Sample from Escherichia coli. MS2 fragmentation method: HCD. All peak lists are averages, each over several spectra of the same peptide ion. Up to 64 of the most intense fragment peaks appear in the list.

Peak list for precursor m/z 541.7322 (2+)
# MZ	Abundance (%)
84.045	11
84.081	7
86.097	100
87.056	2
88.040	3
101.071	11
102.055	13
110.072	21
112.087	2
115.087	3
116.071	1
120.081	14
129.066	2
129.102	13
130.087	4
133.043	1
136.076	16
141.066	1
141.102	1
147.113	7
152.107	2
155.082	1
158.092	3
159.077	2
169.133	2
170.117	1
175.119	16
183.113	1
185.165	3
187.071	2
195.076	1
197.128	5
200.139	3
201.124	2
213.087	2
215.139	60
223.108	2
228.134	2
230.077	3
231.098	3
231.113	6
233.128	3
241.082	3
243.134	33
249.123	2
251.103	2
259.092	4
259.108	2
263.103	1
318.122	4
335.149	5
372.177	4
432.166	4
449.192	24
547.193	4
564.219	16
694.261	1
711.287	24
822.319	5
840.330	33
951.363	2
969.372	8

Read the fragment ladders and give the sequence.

The precursor's neutral mass is 1081.450 Da, given m/z 541.7322 and charge 2+.

Here is the y series, read from the C-terminus and starting from water plus a proton (19.018):
y1 175.119: +156.101 = R
y? 335.149: +160.030 = maybe C + G; order not shown
y? 449.192: +114.043 = N
y? 564.219: +115.027 = D
y? 711.287: +147.068 = F
y? 840.330: +129.043 = E
y? 969.372: +129.042 = E
Subtracting the last y ion from MH+: 113.09 = L/I

For the b series, read from the N-terminus and start from a proton (1.007):
b2 243.134: +242.127 = maybe E + L/I, or K + N; order not shown
b3 372.177: +129.043 = E

These steps get as far as LEEFDN[160.030]R, leaving the gaps open. Each L may be isoleucine.

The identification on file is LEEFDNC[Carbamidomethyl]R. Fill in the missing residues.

160.030: C[Carbamidomethyl], 160.031 by calculation
Its calculated mass is 1081.450 Da, and the precursor gives 1081.450.

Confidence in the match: almost certain
Fragment matches:
86.097 → imm. L/I
215.139 → a2
840.330 → y6
243.134 → b2
449.192 → y3
711.287 → y5
564.219 → y4
175.119 → y1
120.081 → imm. F
102.055 → imm. E
84.045 → imm. E-H2O
969.372 → y7
335.149 → y2
822.319 → y6-H2O
372.177 → b3
432.166 → y3-NH3
318.122 → y2-NH3
259.092 → int. EE
547.193 → y4-NH3
241.082 → int. EE-H2O
230.077 → int. DN
158.092 → y1-NH3
231.098 → int. EE-CO
88.040 → imm. D
951.363 → y7-H2O
87.056 → imm. N
112.087 → imm. R-NH3
263.103 → int. FD
133.043 → imm. C(cam)
694.261 → y5-NH3